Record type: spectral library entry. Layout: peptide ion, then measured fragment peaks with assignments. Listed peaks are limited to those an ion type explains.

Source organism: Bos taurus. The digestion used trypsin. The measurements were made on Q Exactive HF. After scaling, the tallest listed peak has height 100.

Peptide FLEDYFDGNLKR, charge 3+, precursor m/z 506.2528
120.08 / 100 [imm F]
136.08 / 21 [imm Y]
175.12 / 10 [y1]
215.14 / 4 [int(LE-CO)]
233.16 / 30 [a2]
243.14 / 3 [int(LE)]
245.08 / 6 [int(ED)]
261.16 / 9 [b2]
263.10 / 3 [int(FD)]
294.19 / 4 [y5^2]
425.24 / 7 [y7^2]
564.27 / 5 [y9^2]
587.36 / 16 [y5]
619.79 / 4 [y10-H2O^2]
620.29 / 5 [y10-NH3^2]
702.39 / 21 [y6]
849.46 / 9 [y7]
1012.53 / 4 [y8]
Match confidence: confident, 99%

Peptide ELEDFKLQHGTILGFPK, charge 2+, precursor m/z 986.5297
147.11 / 15 [y1]
226.15 / 21 [y2-H2O]
243.13 / 11 [b2]
244.17 / 100 [y2]
391.23 / 16 [y3]
448.25 / 34 [y4]
561.34 / 24 [y5]
634.27 / 18 [b5]
743.42 / 28 [y13^2]
832.48 / 22 [y8]
969.54 / 33 [y9]
977.52 / 42 [precursor-H2O^2]
1080.59 / 20 [y10-NH3]
1097.59 / 19 [y10]
1210.68 / 36 [y11]
1338.78 / 15 [y12]
1728.89 / 18 [b15]
Match confidence: confident, 99%

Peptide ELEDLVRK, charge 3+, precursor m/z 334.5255
72.08 / 26 [imm V]
84.04 / 43 [imm E-H2O]
84.08 / 23 [imm K-NH3]
86.10 / 100 [imm L/I]
102.06 / 28 [a1]
129.10 / 35 [y1-H2O]
147.11 / 27 [y1]
258.19 / 36 [y4^2]
315.70 / 19 [y5^2]
371.22 / 88 [y6-H2O^2]
380.22 / 24 [y6^2]
402.28 / 27 [y3]
Match confidence: confident, 99%

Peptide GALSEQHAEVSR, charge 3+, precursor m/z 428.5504
101.07 / 88 [a2]
102.06 / 18 [imm E]
110.07 / 68 [imm H]
112.09 / 8 [imm R-NH3]
129.07 / 36 [b2]
158.09 / 8 [y1-NH3]
173.13 / 9 [int(LS-CO)]
175.12 / 36 [y1]
183.11 / 13 [int(LS-H2O)]
189.09 / 15 [int(SE-CO)]
201.12 / 9 [int(LS)]
217.08 / 15 [int(SE)]
242.15 / 9 [b3]
262.15 / 16 [y2]
329.18 / 18 [b4]
349.68 / 33 [y6^2]
361.22 / 11 [y3]
404.71 / 24 [y7-H2O^2]
405.20 / 29 [y7-NH3^2]
413.71 / 8 [y7^2]
414.21 / 8 [y7^2 iso1]
469.23 / 16 [y8-H2O^2]
490.26 / 27 [y4]
513.24 / 8 [y9-NH3^2]
521.75 / 100 [y9^2]
561.30 / 53 [y5]
569.29 / 11 [y10-H2O^2]
578.29 / 31 [y10^2]
698.36 / 38 [y6]
826.41 / 18 [y7]
Match confidence: confident, 99%

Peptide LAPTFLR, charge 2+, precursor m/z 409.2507
70.07 / 72 [imm P]
86.10 / 64 [imm L/I]
120.08 / 4 [imm F]
141.10 / 1 [int(AP-CO)]
157.13 / 38 [a2]
169.10 / 1 [int(AP)]
171.11 / 10 [int(PT-CO)]
175.12 / 12 [y1]
185.13 / 20 [b2]
199.11 / 9 [int(PT)]
288.20 / 3 [y2]
308.18 / 2 [y5-H2O^2]
317.19 / 100 [y5^2]
328.17 / 2 [int(PTF-H2O)]
346.17 / 2 [int(PTF)]
435.27 / 22 [y3]
518.31 / 2 [y4-H2O]
536.32 / 36 [y4]
616.35 / 2 [y5-NH3]
633.37 / 39 [y5]
704.41 / 2 [y6]
Match confidence: confident, 99%